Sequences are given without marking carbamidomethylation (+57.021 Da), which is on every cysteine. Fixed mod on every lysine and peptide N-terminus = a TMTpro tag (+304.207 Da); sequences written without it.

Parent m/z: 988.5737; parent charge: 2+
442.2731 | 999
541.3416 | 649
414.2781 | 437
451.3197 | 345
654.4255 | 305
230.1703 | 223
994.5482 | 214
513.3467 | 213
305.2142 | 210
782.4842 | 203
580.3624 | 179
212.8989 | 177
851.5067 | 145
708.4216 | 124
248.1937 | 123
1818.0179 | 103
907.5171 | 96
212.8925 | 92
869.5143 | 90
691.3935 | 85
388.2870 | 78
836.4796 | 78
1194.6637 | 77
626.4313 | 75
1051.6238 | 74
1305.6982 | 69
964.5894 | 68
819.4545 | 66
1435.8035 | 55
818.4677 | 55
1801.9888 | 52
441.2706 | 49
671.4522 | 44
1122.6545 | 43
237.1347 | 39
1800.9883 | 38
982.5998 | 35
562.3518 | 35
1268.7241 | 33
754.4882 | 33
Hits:
1. HVIQSISAQQEK (near certain, 99%)
Formula: C74[13C]14H148N20[15N]4O26
Monoisotopic mass: 1975.1348 Da
Precursor error: -1.0 ppm
Backbone bonds with an ion: 11 of 11
Precursor neutral mass: 1975.133 Da
Residues whose order the peaks leave open: none
Assignments: 442.2731 is b1, 541.3416 is b2, 414.2781 is a1, 451.3197 is y1, 654.4255 is b3, 994.5482 is y6, 513.3467 is a2, 305.2142 is intact tag, 782.4842 is b4, 580.3624 is y2, 851.5067 is b5-H2O, 708.4216 is y3, 907.5171 is y5, 869.5143 is b5, 691.3935 is y3-NH3, 836.4796 is y4, 1194.6637 is y8, 626.4313 is a3, 1051.6238 is b7-H2O, 1305.6982 is y9-NH3, 964.5894 is b6-H2O, 819.4545 is y4-NH3, 1435.8035 is y10, 818.4677 is y4-H2O, 1122.6545 is b8-H2O, 982.5998 is b6, 562.3518 is y2-H2O, 1268.7241 is b9, 754.4882 is a4

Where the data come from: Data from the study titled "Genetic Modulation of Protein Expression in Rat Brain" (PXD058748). The analysed material came from Rattus norvegicus. The proteins underwent trypsin digestion. These are HCD spectra acquired on Orbitrap Fusion.